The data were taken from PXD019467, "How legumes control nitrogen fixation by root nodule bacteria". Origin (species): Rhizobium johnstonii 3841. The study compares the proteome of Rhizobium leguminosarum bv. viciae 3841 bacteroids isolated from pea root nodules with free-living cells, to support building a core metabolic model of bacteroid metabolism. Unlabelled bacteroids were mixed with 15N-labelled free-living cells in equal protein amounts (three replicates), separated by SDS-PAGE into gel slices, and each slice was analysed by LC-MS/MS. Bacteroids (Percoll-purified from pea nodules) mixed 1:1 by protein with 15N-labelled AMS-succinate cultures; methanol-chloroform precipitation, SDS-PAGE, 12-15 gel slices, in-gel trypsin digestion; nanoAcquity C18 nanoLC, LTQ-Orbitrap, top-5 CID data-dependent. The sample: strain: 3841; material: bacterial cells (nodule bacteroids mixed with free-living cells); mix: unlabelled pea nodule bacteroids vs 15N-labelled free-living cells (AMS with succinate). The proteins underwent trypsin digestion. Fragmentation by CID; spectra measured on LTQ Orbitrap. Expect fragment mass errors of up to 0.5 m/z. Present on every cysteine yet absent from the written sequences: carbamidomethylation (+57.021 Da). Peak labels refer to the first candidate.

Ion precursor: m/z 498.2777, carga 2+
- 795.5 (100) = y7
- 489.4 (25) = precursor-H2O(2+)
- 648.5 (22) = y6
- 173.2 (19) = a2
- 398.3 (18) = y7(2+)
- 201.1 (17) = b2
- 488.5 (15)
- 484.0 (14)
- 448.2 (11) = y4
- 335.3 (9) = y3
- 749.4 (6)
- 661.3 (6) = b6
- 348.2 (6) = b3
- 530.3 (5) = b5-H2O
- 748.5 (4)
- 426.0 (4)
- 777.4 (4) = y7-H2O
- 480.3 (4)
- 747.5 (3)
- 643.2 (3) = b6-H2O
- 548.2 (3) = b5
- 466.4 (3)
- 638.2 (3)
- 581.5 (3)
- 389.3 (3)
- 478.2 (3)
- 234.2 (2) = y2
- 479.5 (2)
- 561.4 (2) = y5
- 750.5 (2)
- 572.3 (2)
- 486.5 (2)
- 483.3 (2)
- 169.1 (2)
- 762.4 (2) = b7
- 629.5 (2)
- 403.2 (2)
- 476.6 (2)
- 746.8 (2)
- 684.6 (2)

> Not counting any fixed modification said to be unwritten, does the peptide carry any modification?
Yes. Reportable: oxidation on M3.

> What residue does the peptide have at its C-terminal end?
Lysine, K.

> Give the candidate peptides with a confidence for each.
TVM(+15.99)SILTSK - 0.99